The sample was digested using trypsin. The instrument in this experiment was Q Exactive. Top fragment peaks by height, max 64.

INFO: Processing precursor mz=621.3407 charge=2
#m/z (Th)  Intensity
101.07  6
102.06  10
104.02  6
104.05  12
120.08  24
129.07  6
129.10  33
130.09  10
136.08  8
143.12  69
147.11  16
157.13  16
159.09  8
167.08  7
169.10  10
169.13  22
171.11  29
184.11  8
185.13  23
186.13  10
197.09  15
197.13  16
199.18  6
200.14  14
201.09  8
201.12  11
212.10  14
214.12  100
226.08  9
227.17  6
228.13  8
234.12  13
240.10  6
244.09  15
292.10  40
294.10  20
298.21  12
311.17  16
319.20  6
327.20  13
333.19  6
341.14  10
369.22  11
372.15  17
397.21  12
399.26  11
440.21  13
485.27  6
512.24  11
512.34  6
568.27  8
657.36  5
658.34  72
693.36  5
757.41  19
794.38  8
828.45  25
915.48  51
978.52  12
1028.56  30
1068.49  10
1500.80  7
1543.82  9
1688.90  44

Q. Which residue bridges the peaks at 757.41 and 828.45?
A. The match is alanine (A): gap 71.04, residue mass 71.04.

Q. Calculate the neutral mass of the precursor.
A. 1240.667 Da = 2 × (m/z − 1.00728).

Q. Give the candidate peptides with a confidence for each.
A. VNLSAVPAN(deam)IDK
Chance of being right: 0.90

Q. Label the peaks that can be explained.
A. {"b2": 214.12, "y6": 658.34, "y9": 915.48, "y1-H2O": 129.10, "y10": 1028.56, "y8": 828.45, "y7": 757.41, "y1": 147.11, "b2-NH3": 197.09, "b3": 327.20, "b4-NH3": 397.21, "int PAN(deam)ID": 512.24, "a2": 186.13, "y1-NH3": 130.09, "b5": 485.27}

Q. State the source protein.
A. General stress protein 16U (yceD, P80875), residues 94 to 105.

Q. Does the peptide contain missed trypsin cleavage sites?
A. No site was missed.

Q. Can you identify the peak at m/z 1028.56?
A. Assignment for m/z 1028.56: y10, i.e. the last 10 residues (LSAVPANIDK), charge 1+.

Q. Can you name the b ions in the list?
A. b2, b3 and b5.